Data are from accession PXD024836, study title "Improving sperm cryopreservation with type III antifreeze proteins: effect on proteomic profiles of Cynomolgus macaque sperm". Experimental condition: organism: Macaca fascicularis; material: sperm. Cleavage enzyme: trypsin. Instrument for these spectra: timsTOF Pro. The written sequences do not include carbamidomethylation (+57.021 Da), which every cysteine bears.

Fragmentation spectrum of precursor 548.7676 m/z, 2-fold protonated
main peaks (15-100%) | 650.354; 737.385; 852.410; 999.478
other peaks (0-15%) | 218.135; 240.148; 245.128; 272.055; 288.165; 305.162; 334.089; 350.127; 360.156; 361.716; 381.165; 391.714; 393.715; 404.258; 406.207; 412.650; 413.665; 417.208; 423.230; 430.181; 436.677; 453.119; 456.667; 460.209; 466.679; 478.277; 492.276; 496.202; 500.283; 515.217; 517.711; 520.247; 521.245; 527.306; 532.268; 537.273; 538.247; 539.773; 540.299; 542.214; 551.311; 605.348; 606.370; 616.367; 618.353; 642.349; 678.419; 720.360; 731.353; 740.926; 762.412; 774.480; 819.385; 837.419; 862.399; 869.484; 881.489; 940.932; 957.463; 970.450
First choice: PFDSLNTFR
Confidence: secure
Formula: C50H73N13O15
Theoretical neutral mass: 1095.5349 Da
Explained intensity: 58%
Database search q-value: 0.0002
Neutral mass: 1095.521 Da
Peptide ends: one end was not made by the enzyme
Order not fixed by the main ion series: T7-R9
Ions assigned: y3 at 423.230; y4 at 537.273; y5 at 650.354; y6 at 737.385; y7 at 852.410; y8 at 999.478; b2 at 245.128; y3-NH3 at 406.207; y4-NH3 at 520.247; y6-NH3 at 720.360